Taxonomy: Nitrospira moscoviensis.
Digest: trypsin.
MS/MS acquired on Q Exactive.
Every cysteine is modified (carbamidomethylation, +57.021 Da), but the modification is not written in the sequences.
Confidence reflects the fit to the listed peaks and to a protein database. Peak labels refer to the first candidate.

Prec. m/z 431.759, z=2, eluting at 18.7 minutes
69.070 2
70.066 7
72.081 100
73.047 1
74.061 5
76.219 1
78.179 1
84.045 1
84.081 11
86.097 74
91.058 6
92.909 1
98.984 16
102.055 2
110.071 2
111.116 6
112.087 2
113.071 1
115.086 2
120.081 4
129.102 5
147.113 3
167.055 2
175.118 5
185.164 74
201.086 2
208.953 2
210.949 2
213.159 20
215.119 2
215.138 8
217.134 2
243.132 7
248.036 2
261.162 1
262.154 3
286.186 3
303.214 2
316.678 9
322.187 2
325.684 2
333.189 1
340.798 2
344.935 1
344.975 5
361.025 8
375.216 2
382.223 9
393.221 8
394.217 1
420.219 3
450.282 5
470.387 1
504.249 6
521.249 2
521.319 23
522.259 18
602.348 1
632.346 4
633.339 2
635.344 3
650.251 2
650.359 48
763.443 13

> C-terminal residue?
Lysine (K)

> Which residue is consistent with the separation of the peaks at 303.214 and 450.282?
Taking the difference yields 147.068, in agreement with phenylalanine (F), residue mass 147.068.

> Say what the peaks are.
147.11 [y1 +K]; 303.21 [y2 +R]; 450.28 [y3 +F]; 521.32 [y4 +A]; 261.16 [y4++]; 650.36 [y5 +E]; 325.68 [y5++]; 763.44 [y6 +L]; 382.22 [y6++]; 213.16 [b2 +VL]; 129.10 [y1-H2O]; 286.19 [y2-NH3]; 632.35 [y5-H2O]; 633.34 [y5-NH3]; 316.68 [y5-H2O++]; 185.16 [a2]; 201.09 [EA internal]; 215.14 [LE-CO internal]; 243.13 [LE internal]; 375.22 [AFR internal]; 72.08 [immonium V]; 84.05 [immonium E-H2O]; 84.08 [immonium K-NH3]; 86.10 [immonium L/I]; 102.06 [immonium E]; 112.09 [immonium R-NH3]; 120.08 [immonium F]

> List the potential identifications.
1. VLEAFRK (99%)

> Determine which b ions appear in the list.
b2.